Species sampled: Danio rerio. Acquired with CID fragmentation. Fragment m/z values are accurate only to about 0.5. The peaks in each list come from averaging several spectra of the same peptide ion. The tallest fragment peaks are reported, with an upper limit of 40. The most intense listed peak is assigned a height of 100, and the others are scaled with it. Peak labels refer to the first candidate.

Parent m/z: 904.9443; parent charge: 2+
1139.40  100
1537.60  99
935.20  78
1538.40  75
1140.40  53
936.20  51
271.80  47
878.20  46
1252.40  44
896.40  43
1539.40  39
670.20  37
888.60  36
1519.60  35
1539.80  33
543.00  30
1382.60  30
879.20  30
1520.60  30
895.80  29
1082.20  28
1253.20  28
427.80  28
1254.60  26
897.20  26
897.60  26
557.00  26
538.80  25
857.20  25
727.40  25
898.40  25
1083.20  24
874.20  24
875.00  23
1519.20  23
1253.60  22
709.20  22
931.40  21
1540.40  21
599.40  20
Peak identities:
- 271.80: y2
- 427.80: y4
- 543.00: y5
- 878.20: y8
- 935.20: y9
- 1082.20: y10
- 1139.40: y11
- 1252.40: y12
- 557.00: b6
- 670.20: b7
- 727.40: b8
- 874.20: b9
- 931.40: b10
- 1537.60: b16
- 709.20: b8-H2O
- 1519.60: b16-H2O
- 895.80: precursor-H2O^2
- 879.20: y8 M+1
- 936.20: y9 M+1
- 1083.20: y10 M+1
- 1140.40: y11 M+1
- 1520.60: b16-H2O M+1
- 1538.40: b16 M+1
Leading candidate: VADASIIGFGGDYDGVPR
Posterior probability: 0.90
PTMs: none
Matched intensity: 68%
Stretches of unproven order: V1-I6, G11-Y13, G15-V16, P17-R18